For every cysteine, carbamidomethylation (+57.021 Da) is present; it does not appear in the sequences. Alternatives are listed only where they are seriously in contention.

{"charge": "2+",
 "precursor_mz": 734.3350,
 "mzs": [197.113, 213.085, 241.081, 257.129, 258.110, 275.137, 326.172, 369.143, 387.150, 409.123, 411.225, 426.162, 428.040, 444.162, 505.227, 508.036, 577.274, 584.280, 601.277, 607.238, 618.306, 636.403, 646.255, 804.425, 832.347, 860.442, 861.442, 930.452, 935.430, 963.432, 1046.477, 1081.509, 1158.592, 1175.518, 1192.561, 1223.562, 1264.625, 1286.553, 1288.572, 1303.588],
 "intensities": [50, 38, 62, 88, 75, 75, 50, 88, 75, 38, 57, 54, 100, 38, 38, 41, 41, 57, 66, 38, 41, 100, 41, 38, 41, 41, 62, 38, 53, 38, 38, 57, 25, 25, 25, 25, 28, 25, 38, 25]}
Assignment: EEQGYGWLTEQQ
Reliability: 0.85
PTMs: none; Elemental formula: C64H90N16O24; Monoisotopic mass: 1466.6314 Da; Error: +16.4 ppm; Intensity explained: 44%; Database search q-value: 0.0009; Taxon: Escherichia coli; Precursor neutral mass: 1466.655 Da; Order not fixed by the main ion series: E1-Q3, G4-Y5, G6-W7, T9-E10
Fragment matches:
241.081,b2-H2O
258.110,y2-NH3
275.137,y2
369.143,b3-H2O
387.150,b3
426.162,b4-H2O
505.227,y4
601.277,y5-NH3
607.238,b5
618.306,y5
646.255,b6-H2O
935.430,a8
963.432,b8
1046.477,b9-H2O
1081.509,y9
1175.518,b10-H2O

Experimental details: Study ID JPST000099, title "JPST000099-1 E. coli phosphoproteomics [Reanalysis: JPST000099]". Sample species: Escherichia coli. The sample: extract: phosphopeptide enrichment. Proteolysis was carried out with trypsin. Analysis was carried out on TripleTOF 5600.